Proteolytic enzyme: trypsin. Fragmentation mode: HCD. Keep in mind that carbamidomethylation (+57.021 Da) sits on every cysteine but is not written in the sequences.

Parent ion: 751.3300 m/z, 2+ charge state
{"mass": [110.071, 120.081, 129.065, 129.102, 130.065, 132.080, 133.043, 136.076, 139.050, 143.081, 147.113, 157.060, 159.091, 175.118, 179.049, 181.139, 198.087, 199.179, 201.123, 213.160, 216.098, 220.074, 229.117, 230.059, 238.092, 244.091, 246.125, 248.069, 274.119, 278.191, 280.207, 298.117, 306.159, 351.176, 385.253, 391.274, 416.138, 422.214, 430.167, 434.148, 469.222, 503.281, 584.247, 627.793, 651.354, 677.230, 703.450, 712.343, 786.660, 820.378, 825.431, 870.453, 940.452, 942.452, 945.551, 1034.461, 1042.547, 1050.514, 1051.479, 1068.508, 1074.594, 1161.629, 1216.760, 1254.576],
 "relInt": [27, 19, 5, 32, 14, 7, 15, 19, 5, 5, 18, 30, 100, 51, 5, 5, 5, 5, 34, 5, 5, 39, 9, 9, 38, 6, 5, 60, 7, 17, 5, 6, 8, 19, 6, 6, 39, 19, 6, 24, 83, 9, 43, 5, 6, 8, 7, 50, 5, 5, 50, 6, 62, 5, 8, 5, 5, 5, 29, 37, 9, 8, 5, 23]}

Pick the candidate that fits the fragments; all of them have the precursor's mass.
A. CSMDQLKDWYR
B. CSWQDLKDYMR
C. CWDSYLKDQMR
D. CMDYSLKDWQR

B, which is CSWQDLKDYMR. Compare the matched b and y ions: 4 for A, 12 for B, 2 for C and 1 for D.

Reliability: probable
Explained peaks:
  133.043 a1
  136.076 imm. Y
  159.091 imm. W
  175.118 y1
  201.123 internal DL-CO
  216.098 internal QD-CO
  220.074 a2
  229.117 internal DL
  230.059 b2-H2O
  244.091 internal QD
  246.125 internal SW-CO
  248.069 b2
  274.119 internal SW
  306.159 y2
  416.138 b3-H2O
  430.167 internal WQD
  434.148 b3
  469.222 y3
  584.247 y4
  627.793 y9²⁺
  677.230 b5
  712.343 y5
  825.431 y6
  940.452 y7
  1051.479 y8-NH3
  1068.508 y8